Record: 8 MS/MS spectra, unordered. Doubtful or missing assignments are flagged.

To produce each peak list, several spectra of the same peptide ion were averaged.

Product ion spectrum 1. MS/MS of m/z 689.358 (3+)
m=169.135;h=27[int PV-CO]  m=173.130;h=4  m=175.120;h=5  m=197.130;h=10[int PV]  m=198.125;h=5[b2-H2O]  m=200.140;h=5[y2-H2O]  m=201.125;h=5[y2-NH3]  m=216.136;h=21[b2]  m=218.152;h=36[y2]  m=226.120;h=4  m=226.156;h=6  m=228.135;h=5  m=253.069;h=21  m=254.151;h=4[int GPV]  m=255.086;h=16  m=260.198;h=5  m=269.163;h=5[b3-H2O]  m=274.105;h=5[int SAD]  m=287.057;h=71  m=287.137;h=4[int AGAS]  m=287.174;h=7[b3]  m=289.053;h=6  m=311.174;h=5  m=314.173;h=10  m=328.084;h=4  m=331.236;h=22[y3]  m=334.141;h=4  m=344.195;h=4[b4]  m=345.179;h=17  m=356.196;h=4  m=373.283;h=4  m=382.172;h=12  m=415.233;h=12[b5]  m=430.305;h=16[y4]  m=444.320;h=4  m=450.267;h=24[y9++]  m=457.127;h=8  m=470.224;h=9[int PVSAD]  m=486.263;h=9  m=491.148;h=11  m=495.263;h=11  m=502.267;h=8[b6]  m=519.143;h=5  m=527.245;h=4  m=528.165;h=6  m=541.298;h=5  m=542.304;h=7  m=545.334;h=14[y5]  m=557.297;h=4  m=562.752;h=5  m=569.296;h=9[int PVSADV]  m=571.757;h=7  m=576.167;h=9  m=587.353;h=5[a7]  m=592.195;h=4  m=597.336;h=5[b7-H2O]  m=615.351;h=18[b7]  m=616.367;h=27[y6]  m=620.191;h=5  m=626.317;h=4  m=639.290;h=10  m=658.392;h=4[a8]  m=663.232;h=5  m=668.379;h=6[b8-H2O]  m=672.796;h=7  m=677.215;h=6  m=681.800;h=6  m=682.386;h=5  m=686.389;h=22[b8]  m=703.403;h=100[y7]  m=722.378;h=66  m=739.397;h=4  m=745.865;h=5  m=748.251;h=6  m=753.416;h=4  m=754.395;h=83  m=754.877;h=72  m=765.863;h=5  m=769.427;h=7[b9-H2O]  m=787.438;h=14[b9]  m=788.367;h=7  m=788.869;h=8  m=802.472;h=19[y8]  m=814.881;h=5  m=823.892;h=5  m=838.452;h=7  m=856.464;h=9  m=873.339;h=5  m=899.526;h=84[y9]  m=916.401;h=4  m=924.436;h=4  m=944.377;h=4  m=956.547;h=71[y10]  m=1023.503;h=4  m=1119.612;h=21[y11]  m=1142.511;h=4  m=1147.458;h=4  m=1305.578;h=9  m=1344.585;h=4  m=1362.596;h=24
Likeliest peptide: SKAGASLATC[Carbamidomethyl]YGPVSADVIAK
ID confidence: 99%
Theoretical neutral mass: 2065.0514 Da
Protein: 3-deoxy-D-manno-octulosonate 8-phosphate phosphatase KdsC (kdsC, P0ABZ4)
Protein's organism: Escherichia coli

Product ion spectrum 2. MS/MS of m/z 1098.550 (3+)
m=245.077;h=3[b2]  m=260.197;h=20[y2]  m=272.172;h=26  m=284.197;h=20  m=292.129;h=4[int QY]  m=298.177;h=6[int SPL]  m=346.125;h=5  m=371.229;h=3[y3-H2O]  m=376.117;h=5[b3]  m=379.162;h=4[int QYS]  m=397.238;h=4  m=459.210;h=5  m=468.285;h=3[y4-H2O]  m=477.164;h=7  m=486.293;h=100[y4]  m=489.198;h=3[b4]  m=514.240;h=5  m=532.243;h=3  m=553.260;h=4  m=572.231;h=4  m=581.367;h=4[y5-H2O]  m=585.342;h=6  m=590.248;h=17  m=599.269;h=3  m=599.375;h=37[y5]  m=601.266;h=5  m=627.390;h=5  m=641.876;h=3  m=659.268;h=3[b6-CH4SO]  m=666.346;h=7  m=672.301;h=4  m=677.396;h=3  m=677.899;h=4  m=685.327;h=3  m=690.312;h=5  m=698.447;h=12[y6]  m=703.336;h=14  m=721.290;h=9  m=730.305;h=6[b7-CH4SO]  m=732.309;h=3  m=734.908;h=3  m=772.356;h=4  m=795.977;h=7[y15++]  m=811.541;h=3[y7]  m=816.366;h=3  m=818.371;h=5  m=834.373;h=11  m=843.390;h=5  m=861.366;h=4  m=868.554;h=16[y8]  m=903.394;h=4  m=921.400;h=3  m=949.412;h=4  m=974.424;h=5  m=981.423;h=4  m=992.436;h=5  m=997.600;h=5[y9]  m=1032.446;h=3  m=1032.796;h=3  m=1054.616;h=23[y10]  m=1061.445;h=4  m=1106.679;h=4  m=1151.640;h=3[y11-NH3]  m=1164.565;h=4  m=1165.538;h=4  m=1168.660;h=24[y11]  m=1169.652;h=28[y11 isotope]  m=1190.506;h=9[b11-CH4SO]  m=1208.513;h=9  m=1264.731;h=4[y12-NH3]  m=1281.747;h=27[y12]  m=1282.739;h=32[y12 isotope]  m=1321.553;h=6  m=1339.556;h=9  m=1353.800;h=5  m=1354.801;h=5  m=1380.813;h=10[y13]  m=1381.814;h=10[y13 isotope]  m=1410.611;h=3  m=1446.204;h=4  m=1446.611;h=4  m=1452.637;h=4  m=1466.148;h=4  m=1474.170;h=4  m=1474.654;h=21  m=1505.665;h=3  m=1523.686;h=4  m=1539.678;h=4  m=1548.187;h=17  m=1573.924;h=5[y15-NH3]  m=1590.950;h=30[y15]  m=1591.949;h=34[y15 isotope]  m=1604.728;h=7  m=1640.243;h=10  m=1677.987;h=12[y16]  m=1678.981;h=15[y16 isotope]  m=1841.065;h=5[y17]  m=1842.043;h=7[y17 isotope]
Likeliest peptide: DEMLM[Oxidation]SASEMLAQYSPLVLNGEGLVLPELK
ID confidence: 55%
Runners-up: DEMLMSASEM[Oxidation]LAQYSPLVLNGEGLVLPELK, probability 45%
These differ only in where the modification sits.

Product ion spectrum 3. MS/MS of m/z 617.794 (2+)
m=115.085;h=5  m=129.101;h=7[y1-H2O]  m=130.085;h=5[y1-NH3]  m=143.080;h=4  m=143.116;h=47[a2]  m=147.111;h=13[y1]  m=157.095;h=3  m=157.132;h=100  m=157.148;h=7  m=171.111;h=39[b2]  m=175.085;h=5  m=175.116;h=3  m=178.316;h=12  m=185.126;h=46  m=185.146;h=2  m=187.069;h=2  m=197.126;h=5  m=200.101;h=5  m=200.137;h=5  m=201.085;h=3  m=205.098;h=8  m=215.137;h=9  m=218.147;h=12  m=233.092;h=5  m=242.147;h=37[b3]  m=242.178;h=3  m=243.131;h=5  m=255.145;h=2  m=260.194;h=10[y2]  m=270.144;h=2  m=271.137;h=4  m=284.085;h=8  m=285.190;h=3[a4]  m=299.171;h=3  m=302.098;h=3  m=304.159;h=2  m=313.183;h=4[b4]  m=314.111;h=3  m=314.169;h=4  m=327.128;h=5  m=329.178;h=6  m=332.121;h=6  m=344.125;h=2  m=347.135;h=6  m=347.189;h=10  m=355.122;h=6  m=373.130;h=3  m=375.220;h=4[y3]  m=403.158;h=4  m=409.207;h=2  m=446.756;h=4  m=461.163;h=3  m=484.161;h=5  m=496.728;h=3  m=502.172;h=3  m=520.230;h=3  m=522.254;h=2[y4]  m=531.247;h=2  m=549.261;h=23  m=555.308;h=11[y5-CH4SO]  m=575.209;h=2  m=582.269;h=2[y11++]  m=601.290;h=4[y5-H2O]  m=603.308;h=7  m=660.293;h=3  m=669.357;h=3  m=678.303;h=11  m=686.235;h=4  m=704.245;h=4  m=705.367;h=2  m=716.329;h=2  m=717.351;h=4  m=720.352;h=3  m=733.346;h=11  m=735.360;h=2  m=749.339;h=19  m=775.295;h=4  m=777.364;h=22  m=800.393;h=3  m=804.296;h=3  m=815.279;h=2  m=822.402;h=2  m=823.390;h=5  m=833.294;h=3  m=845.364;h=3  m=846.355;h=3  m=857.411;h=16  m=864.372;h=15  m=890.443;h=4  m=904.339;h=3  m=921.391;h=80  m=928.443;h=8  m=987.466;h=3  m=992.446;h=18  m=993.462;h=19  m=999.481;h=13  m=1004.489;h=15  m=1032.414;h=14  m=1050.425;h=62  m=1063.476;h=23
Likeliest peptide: AVAAGMN[Deamidated]PM[Oxidation]DLK
ID confidence: 75%
Runners-up: AVAAGM[Oxidation]N[Deamidated]PMDLK, probability 25%
These differ only in where the modification sits.
Protein: Chaperonin GroEL (groEL, P0A6F5)
Protein's organism: Escherichia coli

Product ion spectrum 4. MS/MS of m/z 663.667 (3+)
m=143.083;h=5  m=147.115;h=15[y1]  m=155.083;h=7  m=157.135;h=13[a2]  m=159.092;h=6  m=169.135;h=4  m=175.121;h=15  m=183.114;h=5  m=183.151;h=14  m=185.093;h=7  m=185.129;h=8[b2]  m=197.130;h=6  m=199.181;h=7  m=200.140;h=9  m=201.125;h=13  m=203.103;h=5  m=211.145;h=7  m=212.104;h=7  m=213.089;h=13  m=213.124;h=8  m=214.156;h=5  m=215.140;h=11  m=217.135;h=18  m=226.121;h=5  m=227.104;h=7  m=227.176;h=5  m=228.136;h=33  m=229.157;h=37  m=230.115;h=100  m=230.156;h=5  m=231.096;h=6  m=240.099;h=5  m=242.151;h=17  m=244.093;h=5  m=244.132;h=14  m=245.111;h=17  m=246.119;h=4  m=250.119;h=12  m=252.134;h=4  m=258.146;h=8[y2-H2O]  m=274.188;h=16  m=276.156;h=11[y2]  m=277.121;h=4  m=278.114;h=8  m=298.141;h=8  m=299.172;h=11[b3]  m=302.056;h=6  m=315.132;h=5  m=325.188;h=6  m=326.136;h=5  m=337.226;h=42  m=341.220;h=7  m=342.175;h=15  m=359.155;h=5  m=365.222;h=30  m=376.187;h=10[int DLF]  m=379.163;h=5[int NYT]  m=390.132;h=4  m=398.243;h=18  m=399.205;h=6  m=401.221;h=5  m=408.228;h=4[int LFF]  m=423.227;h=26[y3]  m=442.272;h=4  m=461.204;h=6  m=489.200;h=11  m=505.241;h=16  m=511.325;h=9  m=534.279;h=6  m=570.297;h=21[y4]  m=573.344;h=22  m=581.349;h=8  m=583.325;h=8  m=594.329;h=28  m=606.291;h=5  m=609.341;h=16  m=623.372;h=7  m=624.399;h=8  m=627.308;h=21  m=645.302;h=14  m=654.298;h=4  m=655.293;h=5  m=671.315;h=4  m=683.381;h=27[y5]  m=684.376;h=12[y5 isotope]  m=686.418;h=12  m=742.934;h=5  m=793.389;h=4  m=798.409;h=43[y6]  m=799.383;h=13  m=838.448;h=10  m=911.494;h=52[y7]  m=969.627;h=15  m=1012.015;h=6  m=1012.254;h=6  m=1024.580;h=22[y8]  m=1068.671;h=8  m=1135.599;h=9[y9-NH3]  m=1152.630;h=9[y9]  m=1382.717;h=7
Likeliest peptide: ALNYTTE[Carboxy]QILDLFFEK
ID confidence: 99%
Theoretical neutral mass: 1987.9779 Da
Protein: DNA-directed RNA polymerase subunit beta (rpoB, P0A8V2)
Protein's organism: Escherichia coli

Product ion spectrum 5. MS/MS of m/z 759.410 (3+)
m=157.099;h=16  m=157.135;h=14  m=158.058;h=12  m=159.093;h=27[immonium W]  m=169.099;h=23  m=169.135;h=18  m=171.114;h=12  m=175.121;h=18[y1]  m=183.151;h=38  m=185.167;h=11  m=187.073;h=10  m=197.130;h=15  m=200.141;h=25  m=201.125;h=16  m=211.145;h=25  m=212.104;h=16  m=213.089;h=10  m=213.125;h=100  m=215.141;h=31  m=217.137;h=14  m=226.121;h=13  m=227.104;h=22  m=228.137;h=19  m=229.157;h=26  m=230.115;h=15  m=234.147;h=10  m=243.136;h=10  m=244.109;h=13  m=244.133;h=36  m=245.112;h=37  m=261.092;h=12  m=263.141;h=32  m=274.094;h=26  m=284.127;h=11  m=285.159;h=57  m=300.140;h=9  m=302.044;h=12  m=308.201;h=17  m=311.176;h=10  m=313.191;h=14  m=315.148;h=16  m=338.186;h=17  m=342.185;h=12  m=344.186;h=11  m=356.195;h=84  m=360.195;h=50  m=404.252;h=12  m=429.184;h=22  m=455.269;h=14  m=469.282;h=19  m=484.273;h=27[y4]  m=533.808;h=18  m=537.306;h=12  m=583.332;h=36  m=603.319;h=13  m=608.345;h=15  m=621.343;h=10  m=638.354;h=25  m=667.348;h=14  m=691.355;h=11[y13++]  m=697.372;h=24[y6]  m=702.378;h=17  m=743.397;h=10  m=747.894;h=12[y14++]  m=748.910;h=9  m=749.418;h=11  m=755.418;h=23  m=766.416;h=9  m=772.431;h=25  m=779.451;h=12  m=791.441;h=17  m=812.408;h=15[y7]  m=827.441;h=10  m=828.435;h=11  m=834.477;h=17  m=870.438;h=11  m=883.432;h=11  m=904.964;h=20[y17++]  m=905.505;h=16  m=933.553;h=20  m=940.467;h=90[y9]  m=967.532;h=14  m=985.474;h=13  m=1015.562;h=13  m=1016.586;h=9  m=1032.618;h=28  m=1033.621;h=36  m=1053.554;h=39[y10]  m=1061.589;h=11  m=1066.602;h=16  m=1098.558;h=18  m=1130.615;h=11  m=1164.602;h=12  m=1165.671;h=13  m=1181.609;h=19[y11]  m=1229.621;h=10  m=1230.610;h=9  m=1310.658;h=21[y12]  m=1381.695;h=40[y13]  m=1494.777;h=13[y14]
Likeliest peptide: IQA[Trimethyl]LAGWIAEQIGADVNHATR
ID confidence: 99%
Theoretical neutral mass: 2275.2073 Da
Protein: Glycine--tRNA ligase beta subunit (glyS, P00961)
Protein's organism: Escherichia coli

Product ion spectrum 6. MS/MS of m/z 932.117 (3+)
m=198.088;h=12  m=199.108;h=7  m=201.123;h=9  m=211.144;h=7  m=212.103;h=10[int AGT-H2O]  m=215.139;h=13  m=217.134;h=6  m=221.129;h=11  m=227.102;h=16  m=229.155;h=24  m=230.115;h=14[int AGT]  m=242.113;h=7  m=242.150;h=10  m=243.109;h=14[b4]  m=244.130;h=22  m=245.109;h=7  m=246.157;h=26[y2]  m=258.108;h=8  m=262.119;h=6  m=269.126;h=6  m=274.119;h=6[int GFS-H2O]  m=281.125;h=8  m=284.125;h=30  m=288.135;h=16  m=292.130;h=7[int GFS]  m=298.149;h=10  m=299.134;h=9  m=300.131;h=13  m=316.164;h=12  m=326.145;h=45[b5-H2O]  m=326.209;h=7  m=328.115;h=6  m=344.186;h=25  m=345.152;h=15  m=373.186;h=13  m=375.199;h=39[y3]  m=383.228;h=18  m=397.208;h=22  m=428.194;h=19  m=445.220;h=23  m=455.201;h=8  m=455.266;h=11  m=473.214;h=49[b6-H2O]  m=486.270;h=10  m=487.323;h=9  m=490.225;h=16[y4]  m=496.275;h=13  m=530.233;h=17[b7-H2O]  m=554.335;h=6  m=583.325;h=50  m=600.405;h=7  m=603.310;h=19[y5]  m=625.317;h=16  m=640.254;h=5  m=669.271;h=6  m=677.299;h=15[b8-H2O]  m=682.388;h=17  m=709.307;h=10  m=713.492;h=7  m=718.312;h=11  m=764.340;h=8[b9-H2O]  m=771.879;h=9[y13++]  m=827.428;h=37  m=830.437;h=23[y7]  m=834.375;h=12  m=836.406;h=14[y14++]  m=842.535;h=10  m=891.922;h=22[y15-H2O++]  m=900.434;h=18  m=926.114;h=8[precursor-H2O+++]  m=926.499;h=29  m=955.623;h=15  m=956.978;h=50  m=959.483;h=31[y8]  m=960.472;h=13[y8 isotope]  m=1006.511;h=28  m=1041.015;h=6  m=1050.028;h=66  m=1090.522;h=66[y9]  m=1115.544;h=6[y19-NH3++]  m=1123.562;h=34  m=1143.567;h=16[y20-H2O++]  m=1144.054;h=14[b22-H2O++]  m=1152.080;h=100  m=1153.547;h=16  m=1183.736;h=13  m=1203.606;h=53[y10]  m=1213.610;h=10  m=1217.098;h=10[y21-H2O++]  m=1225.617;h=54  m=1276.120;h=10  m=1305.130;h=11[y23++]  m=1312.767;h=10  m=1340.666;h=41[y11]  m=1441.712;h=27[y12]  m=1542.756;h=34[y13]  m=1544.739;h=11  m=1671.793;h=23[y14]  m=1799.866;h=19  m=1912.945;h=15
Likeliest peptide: GGAGTFGFSVLQ[Deamidated]ETTHLMENLLDEAR
ID confidence: 99%
Theoretical neutral mass: 2793.3280 Da
Protein: Chemotaxis protein CheA (cheA, P07363)
Protein's organism: Escherichia coli

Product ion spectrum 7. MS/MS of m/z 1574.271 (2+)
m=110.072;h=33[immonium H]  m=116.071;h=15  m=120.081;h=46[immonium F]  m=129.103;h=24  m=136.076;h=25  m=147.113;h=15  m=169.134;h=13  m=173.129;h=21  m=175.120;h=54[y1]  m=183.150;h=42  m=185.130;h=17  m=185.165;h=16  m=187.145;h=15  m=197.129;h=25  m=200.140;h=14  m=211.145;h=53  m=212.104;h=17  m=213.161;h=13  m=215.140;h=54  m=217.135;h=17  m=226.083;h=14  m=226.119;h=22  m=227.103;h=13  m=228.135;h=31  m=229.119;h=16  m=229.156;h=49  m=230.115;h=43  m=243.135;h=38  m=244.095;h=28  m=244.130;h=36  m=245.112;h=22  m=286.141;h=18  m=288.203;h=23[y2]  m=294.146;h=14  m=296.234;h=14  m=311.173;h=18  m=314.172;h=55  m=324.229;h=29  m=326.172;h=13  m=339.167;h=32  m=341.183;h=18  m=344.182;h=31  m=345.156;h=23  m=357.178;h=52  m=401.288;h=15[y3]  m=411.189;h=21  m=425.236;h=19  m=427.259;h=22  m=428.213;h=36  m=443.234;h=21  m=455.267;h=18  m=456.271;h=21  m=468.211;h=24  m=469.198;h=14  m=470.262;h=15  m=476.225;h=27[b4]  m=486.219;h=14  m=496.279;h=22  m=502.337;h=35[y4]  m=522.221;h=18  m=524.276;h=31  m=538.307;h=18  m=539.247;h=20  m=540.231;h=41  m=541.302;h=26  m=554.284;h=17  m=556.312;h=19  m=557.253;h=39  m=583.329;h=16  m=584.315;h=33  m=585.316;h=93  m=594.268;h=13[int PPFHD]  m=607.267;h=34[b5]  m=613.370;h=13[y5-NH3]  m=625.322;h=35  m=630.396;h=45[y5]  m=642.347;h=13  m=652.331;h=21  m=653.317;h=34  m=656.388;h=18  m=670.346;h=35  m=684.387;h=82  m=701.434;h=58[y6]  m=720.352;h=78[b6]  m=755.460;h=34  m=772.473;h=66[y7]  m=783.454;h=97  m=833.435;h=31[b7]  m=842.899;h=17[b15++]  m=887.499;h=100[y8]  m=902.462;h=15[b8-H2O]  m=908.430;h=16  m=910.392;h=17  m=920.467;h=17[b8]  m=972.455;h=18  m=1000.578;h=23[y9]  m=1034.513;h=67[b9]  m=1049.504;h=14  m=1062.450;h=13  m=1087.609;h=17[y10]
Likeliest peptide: GRFDMIISNPPFHDGM[Oxidation]QTSLDAAQTLIR
ID confidence: 98%
Theoretical neutral mass: 3146.5277 Da
Protein: Ribosomal RNA small subunit methyltransferase C (rsmC, P39406)
Protein's organism: Escherichia coli

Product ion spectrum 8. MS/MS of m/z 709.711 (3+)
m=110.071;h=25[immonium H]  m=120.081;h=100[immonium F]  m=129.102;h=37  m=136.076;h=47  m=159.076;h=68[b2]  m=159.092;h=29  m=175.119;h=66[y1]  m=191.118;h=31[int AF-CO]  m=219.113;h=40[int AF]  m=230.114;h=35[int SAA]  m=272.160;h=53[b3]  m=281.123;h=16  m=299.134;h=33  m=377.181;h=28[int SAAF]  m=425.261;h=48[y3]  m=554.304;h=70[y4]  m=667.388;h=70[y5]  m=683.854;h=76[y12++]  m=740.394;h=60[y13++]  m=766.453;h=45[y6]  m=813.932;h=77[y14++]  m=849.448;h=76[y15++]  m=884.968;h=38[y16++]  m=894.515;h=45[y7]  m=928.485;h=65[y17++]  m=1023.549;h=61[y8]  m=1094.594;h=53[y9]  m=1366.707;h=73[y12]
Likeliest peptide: TGISAAFLGNTAEQVID[Methyl]HLR
ID confidence: 99%
Theoretical neutral mass: 2126.1120 Da
Protein: Universal stress protein E (uspE, P0AAC0)
Protein's organism: Escherichia coli

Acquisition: Sample origin: Escherichia coli. Fragmentation: HCD.